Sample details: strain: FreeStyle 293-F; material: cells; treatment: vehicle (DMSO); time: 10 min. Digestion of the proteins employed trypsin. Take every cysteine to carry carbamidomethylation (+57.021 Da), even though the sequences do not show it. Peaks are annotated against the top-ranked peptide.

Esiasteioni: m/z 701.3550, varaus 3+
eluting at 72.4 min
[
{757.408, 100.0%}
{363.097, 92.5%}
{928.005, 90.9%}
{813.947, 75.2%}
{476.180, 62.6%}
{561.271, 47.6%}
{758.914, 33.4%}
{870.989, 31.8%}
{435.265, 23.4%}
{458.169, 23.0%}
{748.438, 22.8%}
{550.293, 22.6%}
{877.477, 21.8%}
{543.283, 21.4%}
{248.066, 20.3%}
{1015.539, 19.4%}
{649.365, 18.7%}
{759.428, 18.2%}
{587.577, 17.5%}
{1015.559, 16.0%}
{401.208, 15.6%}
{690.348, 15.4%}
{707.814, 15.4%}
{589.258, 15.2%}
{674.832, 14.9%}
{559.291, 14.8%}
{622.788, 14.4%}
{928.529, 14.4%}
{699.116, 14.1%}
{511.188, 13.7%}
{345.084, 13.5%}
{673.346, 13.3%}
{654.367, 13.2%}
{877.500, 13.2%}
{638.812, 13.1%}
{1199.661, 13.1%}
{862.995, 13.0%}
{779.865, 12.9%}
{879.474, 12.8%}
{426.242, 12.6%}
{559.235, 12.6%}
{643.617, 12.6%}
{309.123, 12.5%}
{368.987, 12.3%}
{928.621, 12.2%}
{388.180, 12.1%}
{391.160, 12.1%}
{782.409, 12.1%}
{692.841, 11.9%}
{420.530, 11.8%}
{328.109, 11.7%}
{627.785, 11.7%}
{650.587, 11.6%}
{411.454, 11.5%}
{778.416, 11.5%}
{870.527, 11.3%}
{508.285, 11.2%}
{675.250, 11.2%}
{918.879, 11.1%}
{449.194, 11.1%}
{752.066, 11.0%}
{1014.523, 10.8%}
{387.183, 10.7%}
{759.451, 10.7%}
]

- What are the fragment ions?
  y3 +LFR at 435.265, y4 +D at 550.293, y5 +V at 649.365, y6 +V at 748.438, y7 +E at 877.477, y8 +H at 1014.523, y13++ at 757.408, y14++ +I at 813.947, y16++ +DL at 928.005, b2 +SC at 248.066, b3 +D at 363.097, b4 +L at 476.180, b5 +I at 589.258, b3-H2O at 345.084, b4-H2O at 458.169, a5 at 561.271

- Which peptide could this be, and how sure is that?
  SCDLITDVALHEVVDLFR - near certain

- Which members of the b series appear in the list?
  b2, b3, b4 and b5.

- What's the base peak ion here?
  m/z 757.408, ion y13++, the last 13 residues (TDVALHEVVDLFR), charge 2+.

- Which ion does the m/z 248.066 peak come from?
  m/z 248.066 corresponds to b2, i.e. the first 2 residues (SC), charge 1+.

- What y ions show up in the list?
  y3, y4, y5, y6, y7, y8, y13, y14 and y16.